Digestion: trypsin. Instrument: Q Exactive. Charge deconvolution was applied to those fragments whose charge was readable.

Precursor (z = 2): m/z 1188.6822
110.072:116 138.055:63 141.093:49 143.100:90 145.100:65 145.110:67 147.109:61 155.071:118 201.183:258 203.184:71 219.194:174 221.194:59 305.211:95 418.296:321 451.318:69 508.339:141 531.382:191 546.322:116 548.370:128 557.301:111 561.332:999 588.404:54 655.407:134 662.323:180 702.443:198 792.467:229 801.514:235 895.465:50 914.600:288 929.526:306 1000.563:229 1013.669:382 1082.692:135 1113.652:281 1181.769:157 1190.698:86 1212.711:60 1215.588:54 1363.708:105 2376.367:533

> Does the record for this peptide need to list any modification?
Yes. Modification entry: an iTRAQ 8-plex tag on the N-terminus, trioxidation on C8 and an iTRAQ 8-plex tag on K16.

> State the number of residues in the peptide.
Number of residues: 16.

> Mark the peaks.
451.318 = y(1)+, 508.339 = y(2)+, 655.407 = y(3)+, 792.467 = y(4)+, 929.526 = y(5)+, 1000.563 = y(6)+, 1113.652 = y(7)+, 1212.711 = y(8)+, 1363.708 = y(9)+, 418.296 = b(1)+, 531.382 = b(2)+, 588.404 = b(3)+, 702.443 = b(4)+, 801.514 = b(5)+, 914.600 = b(6)+, 1013.669 = b(7)+, 2376.367 = precursor+, 110.072 = Imm-H, 305.211 = intact tag

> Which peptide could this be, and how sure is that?
(itraq8)-LLGNVLVC(triox)VLAHHFGK(itraq8) - high, 90%